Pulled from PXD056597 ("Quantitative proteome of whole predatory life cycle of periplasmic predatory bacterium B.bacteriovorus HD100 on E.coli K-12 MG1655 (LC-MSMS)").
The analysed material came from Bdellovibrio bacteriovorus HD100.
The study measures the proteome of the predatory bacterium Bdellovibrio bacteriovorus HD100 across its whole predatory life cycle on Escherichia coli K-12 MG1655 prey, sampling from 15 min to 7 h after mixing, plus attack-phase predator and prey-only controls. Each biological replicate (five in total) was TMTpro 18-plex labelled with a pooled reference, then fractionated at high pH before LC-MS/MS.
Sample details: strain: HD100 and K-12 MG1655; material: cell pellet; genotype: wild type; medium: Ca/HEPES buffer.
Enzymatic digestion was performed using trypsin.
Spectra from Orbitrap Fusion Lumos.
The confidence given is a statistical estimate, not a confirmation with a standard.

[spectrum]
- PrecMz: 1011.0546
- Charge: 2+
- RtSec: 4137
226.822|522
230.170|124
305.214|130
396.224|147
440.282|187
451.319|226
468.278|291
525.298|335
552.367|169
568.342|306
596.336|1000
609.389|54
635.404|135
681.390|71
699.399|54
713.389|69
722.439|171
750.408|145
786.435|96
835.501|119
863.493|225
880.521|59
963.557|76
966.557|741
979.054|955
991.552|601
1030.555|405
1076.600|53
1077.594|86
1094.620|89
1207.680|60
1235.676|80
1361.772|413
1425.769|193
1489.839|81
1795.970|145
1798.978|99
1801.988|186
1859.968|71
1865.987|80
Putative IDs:
1. (+304.21)-YGAPGLQPFSM(+15.99)TK(+304.21): 0.99
Modified residues: a TMTpro tag on the N-terminus, oxidation on M11 and a TMTpro tag on K13
Precursor mass error: -0.1 ppm
Matched intensity: 84%
Backbone bonds with an ion: 10 of 12
Source protein: Copper-containing nitrite reductase (Bd2608, Q6MK08)
Protein positions: 195-207
Organism: Bdellovibrio bacteriovorus
Precursor neutral mass: 2020.095 Da
Interpreted peaks: whole tag 305.214, internal PGLQ 396.224, a1 440.282, y1 451.319, b1 468.278, b2 525.298, y2 552.367, a3 568.342, b3 596.336, y3-CH4SO 635.404, y3-H2O 681.390, y3 699.399, y10++ 713.389, y4-CH4SO 722.439, b5 750.408, y4 786.435, a6 835.501, b6 863.493, a7 963.557, y6-CH4SO 966.557, precursor-CH4SO++ 979.054, b7 991.552, y6 1030.555, y7-CH4SO 1094.620, a9 1207.680, b9 1235.676, y10-CH4SO 1361.772, y10 1425.769, y12-CH4SO 1489.839